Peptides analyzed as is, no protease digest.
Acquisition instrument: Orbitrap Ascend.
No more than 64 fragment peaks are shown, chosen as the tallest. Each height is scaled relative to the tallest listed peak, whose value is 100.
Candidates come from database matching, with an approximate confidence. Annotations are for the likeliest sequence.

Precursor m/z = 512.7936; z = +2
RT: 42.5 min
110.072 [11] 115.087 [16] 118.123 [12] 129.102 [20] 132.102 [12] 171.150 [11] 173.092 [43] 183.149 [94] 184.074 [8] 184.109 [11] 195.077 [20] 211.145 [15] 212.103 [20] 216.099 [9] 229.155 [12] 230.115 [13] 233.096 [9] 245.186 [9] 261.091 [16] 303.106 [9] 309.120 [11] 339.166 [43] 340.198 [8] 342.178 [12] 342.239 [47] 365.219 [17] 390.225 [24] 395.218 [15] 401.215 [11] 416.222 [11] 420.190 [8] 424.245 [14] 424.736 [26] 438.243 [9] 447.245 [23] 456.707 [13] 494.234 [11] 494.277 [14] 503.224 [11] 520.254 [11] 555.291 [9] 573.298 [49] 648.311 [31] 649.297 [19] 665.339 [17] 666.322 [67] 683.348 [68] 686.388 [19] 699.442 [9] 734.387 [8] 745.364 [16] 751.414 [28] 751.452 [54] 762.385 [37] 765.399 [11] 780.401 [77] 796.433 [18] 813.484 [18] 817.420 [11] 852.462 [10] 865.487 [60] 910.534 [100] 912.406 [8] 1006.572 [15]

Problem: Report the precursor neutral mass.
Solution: That works out to 1023.573 Da: (m/z − 1.00728) × 2.

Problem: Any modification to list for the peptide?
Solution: None.

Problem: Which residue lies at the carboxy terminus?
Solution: Leucine or isoleucine (L/I).

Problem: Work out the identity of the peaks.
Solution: 132.102 is y(1) | 184.109 is a(2) | 195.077 is b(2)-NH3 | 212.103 is b(2) | 245.186 is y(2) | 309.120 is b(3)-NH3 | 340.198 is internal PNK | 342.178 is b(6)(2+) | 342.239 is y(3) | 438.243 is b(8)-H2O(2+) | 447.245 is b(8)(2+) | 555.291 is b(5) | 665.339 is b(6)-H2O | 666.322 is b(6)-NH3 | 683.348 is b(6) | 699.442 is y(6) | 762.385 is b(7)-H2O | 780.401 is b(7) | 813.484 is y(7) | 910.534 is y(8)

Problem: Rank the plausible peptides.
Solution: NPNKTQPIL (99%)

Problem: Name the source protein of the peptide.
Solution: Calcium-binding protein 39 (CAB39, Q9Y376), residues 284 to 292.

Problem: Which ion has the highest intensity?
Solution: The ion y(8) gives the peak at m/z 910.534; it corresponds to the last 8 residues (PNKTQPIL), charge 1+.

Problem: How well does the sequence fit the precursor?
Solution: The calculated m/z equals 512.7929; accordingly, the error equals +1.3 ppm.

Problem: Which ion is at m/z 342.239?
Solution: The signal at m/z 342.239 corresponds to y(3), namely the last 3 residues (PIL), charge 1+.